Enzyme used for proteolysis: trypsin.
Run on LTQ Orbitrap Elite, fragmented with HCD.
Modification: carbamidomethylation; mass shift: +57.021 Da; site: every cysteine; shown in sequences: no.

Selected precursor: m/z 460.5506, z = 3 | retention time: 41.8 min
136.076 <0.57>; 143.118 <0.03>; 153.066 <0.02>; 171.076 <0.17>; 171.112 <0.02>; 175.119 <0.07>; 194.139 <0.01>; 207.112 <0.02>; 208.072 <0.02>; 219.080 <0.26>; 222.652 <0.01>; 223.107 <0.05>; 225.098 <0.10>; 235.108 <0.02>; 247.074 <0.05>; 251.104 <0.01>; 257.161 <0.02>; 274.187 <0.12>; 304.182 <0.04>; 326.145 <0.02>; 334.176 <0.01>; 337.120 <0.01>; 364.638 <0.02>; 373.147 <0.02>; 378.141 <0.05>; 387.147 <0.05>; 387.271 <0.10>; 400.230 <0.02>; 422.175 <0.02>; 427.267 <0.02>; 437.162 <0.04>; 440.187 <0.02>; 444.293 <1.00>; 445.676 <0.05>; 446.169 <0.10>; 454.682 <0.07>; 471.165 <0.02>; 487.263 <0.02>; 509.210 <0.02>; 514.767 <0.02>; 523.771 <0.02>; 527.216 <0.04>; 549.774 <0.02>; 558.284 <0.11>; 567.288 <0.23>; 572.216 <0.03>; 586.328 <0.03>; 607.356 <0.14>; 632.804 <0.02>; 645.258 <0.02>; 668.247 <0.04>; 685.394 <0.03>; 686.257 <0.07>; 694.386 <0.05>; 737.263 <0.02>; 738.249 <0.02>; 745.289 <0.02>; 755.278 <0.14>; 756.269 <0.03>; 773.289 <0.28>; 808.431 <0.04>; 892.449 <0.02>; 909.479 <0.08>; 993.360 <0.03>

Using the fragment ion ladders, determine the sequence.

Precursor m/z 460.5506 at 3+ works out to 1378.630 Da neutral mass.

y ladder, read from the C-terminal end, beginning with water plus a proton (19.018):
y1 175.119: +156.101 = R
y2 274.187: +99.068 = V
y3 387.271: +113.084 = L/I
y4 444.293: +57.022 = G
y5 607.356: +163.063 = Y
y6 694.386: +87.030 = S
y7 808.431: +114.045 = N
y8 909.479: +101.048 = T
Taking the last y ion from MH+ leaves 470.16 = a gap, not read here

Reading from the N-terminal end, the b series starts at a proton (1.007):
b2 247.074: +246.067 = a gap, perhaps D + M
b4 471.165: +224.091 = a gap, perhaps H + S
b5 572.216: +101.051 = T
b6 686.257: +114.041 = N
b7 773.289: +87.032 = S

The steps fix [gap 246.067][gap 224.091]TNSYGLVR, where a mass stands for residues that they leave open. L is written for L/I.

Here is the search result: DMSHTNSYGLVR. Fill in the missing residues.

246.067 = DM (calculated 246.067)
224.091 = SH (calculated 224.091)
Peptide mass: 1378.630 Da (calculated).

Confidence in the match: 99%
Explained peaks: Imm-Y 136.076, internal GL-CO 143.118, internal GL 171.112, y1 175.119, y3²⁺ 194.139, a2 219.080, y4²⁺ 222.652, internal SY-CO 223.107, internal SH 225.098, b2 247.074, internal SY 251.104, y2-NH3 257.161, y2 274.187, y5²⁺ 304.182, internal SHT 326.145, internal YGL 334.176, b7-H2O²⁺ 378.141, b7²⁺ 387.147, y3 387.271, y4-NH3 427.267, internal SHTN 440.187, y4 444.293, b4 471.165, y9-H2O²⁺ 514.767, y9²⁺ 523.771, y10-H2O²⁺ 558.284, y10²⁺ 567.288, b5 572.216, y5 607.356, y11²⁺ 632.804, b6-H2O 668.247, b6 686.257, y6 694.386, a7 745.289, b7-H2O 755.278, b7 773.289, y7 808.431, y8-NH3 892.449, y8 909.479